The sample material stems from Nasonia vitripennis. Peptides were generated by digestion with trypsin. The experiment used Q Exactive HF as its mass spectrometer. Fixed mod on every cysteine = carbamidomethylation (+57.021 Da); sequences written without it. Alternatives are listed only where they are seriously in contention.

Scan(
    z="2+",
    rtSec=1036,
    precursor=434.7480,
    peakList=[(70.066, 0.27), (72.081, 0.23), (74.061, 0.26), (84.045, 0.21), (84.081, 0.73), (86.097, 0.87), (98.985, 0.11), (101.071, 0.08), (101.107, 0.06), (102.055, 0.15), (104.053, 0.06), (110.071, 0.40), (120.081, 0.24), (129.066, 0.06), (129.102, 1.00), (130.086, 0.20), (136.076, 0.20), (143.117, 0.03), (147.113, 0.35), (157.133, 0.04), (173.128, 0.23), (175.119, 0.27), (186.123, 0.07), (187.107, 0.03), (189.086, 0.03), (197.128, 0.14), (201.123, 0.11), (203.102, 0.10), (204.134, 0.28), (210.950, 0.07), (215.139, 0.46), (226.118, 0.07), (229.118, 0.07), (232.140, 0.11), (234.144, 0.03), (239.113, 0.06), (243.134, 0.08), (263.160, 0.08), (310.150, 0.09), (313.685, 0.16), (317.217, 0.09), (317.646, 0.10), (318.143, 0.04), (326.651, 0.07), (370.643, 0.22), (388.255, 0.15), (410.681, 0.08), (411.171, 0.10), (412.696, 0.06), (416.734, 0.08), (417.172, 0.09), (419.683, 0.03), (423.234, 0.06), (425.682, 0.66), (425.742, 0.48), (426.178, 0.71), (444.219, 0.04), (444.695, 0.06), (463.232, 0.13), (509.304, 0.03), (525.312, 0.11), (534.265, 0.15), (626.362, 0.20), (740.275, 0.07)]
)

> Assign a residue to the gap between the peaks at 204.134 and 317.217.
A difference of 113.083 is observed; it matches leucine or isoleucine (L/I), residue mass 113.084.

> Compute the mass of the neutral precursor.
Mass (neutral) 867.481 Da, computed as (m/z − 1.00728) × 2.

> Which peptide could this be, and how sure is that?
ELTHALGK
Certainty: 0.99

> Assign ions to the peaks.
m/z 129.102: y1-H2O+
m/z 86.097: imm. L/I
m/z 84.081: imm. K-NH3
m/z 425.742: precursor-H2O++
m/z 215.139: a2+
m/z 110.071: imm. H
m/z 147.113: y1+
m/z 204.134: y2+
m/z 74.061: imm. T
m/z 84.045: imm. E-H2O
m/z 130.086: y1-NH3+
m/z 626.362: y6+
m/z 313.685: y6++
m/z 534.265: b5-H2O+
m/z 388.255: y4+
m/z 102.055: a1+
m/z 463.232: b4-H2O+
m/z 525.312: y5+
m/z 317.217: y3+
m/z 310.150: internal-THA
m/z 263.160: y5++
m/z 243.134: b2+
m/z 186.123: y2-H2O+
m/z 101.107: imm. K
m/z 423.234: internal-LTHA
m/z 187.107: y2-NH3+

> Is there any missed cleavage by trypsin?
None.

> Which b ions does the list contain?
b2.